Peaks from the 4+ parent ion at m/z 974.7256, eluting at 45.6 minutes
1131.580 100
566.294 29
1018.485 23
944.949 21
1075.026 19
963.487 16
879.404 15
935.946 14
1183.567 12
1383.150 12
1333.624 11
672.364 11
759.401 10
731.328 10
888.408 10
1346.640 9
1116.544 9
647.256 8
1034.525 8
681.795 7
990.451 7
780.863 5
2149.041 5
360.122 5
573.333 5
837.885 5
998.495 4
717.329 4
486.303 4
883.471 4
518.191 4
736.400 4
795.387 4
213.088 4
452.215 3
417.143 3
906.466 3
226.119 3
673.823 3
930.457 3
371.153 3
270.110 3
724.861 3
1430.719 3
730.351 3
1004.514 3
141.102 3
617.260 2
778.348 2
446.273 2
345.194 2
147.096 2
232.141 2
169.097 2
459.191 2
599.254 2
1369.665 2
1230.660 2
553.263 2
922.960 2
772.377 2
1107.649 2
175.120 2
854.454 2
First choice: HDEHQPFVSGNGGVVNTIFITGPDM(ox)VPAGFSPETLGR [near certain]
Formula: C172H259N47O55S
Mass error: +2.5 ppm
Explained intensity: 80%
Assigned peaks:
141.102: int. PA-CO
169.097: int. PA
175.120: y1+
213.088: int. PD
226.119: int. QP
232.141: y2+
270.110: int. GPD
360.122: int. PDM(ox)
417.143: int. GPDM(ox)
446.273: y4+
459.191: int. PDM(ox)V
566.294: y11++
647.256: b5+
672.364: y6+
681.795: b13++
731.328: b14++
759.401: y7+
780.863: b15++
795.387: y15++
837.885: b16++
879.404: b17-H2O++
888.408: b17++
906.466: y8+
935.946: b18-H2O++
944.949: b18++
963.487: y9+
990.451: b8+
1018.485: b19++
1034.525: y10+
1075.026: b20++
1116.544: b21-H2O++
1131.580: y11+
1230.660: y12+
1333.624: b25++
1383.150: b26++
2149.041: b20+

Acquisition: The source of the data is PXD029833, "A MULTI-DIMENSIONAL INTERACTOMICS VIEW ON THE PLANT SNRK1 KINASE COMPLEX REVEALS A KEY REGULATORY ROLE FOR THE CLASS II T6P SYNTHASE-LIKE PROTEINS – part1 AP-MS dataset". Taxon: Arabidopsis thaliana. The digestion used trypsin.